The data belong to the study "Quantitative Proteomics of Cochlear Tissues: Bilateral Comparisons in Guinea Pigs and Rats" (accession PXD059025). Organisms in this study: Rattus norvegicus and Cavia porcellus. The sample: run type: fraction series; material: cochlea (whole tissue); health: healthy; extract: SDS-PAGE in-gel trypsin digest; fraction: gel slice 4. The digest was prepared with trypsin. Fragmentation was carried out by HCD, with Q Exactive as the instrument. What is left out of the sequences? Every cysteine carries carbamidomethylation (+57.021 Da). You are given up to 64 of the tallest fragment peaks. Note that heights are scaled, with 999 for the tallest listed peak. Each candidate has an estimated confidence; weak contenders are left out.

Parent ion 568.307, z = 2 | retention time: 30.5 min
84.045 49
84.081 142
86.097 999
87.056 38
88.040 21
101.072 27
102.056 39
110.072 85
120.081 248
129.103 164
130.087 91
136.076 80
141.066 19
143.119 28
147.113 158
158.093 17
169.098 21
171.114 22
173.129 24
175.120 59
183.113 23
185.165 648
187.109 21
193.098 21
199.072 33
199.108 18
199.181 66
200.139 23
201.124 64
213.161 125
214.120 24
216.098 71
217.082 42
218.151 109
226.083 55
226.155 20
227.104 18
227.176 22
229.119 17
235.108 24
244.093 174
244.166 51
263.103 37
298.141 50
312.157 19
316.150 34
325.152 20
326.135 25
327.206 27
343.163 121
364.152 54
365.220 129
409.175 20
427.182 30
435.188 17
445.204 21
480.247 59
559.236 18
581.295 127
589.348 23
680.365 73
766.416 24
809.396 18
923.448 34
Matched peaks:
147.113,y1+
218.151,y2+
365.220,y3+
480.247,y4+
581.295,y5+
680.365,y6+
923.448,y8+
213.161,b2+
327.206,b3+
129.103,y1-H2O+
130.087,y1-NH3+
200.139,y2-H2O+
201.124,y2-NH3+
185.165,a2+
199.072,TD-H2O internal
214.120,VN internal
216.098,NE-CO internal
217.082,TD internal
226.083,NE-H2O internal
229.119,EV internal
235.108,DF-CO internal
244.093,NE internal
263.103,DF internal
298.141,VTD-H2O internal
316.150,VTD internal
325.152,VNE-H2O internal
343.163,VNE internal
364.152,TDF internal
435.188,TDFA internal
84.045,immonium E-H2O
84.081,immonium K-NH3
86.097,immonium L/I
87.056,immonium N
88.040,immonium D
102.056,immonium E
120.081,immonium F
Peptide call: LVNEVTDFAK (confidence 99%)
Chemical formula: C51H82N12O17
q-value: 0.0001
Protein match: Albumin (ALB, Q6WDN9)
Residues: 66-75
Protein's organism: Cavia porcellus
Measured neutral mass: 1134.599 Da